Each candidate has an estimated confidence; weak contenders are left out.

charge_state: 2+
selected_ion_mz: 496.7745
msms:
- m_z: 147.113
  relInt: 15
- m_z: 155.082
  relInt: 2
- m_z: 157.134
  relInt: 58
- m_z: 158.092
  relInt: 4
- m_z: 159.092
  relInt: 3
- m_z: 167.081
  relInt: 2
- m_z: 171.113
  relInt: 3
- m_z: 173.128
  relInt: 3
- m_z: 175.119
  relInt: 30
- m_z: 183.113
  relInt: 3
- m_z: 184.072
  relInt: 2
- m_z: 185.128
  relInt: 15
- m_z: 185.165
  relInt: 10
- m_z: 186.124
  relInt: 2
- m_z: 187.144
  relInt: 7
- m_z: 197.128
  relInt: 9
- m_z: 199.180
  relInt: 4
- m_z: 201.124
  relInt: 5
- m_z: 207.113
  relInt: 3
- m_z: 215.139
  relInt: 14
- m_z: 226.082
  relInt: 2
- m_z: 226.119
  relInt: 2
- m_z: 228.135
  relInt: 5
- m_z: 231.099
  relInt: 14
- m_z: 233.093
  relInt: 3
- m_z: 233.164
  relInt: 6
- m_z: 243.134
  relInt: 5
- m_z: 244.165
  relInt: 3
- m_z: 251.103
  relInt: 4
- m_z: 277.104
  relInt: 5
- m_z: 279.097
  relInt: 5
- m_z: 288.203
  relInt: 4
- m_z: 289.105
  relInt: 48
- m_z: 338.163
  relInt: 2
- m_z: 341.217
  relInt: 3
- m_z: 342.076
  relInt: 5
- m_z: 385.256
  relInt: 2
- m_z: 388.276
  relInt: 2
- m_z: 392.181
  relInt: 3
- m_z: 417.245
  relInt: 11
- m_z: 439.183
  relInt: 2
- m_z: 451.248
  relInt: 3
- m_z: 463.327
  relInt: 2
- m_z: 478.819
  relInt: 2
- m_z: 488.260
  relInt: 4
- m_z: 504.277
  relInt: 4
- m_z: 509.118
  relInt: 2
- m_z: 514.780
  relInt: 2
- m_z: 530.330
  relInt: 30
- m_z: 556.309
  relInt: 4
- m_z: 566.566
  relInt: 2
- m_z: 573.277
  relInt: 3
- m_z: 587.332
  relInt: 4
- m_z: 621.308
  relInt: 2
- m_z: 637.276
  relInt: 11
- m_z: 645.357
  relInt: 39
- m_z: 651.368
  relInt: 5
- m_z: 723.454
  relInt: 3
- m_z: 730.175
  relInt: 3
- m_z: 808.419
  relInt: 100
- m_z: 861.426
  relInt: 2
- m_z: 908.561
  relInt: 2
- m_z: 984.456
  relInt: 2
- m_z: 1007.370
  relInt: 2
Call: AIYDLIER
Confidence: almost certain, 99%
Competing matches: -
PTMs: none; Elemental formula: C45H73N11O14; Calculated mass: 991.5338 Da; Error: +0.6 ppm; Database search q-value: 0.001; Protein match: Arf-GAP with GTPase, ANK repeat and PH domain-containing protein 3 (Agap3, Q8VHH5); Taxon: Mus musculus; Neutral mass: 991.534 Da; Termini: one end was not made by the enzyme; Residues the ladder does not order: A1-I2, I6-E7
Fragment ions:
mz,ion
157.134,a2
158.092,y1-NH3
175.119,y1
185.128,b2
215.139,internal-IE-CO
243.134,internal-IE
251.103,internal-YD-CO
279.097,internal-YD
392.181,internal-IYD
417.245,y3
488.260,precursor-NH3++
530.330,y4
645.357,y5
808.419,y6

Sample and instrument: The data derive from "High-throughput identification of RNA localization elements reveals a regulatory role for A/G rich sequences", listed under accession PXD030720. Derived from Mus musculus. The study identifies RNA sequence elements in mouse 3′ UTRs that direct transcripts to neurites, using a massively parallel reporter assay in neuronal cell lines. Proteins binding the identified localization elements were found by pull-down with desthiobiotinylated RNA probes from lysates of differentiated CAD or N2a cells, followed by LC-MS/MS. Digestion of the proteins employed trypsin. For these measurements the instrument was Q Exactive HF. Processing: isotope clusters collapsed and converted to charge 1; other peaks left as measured.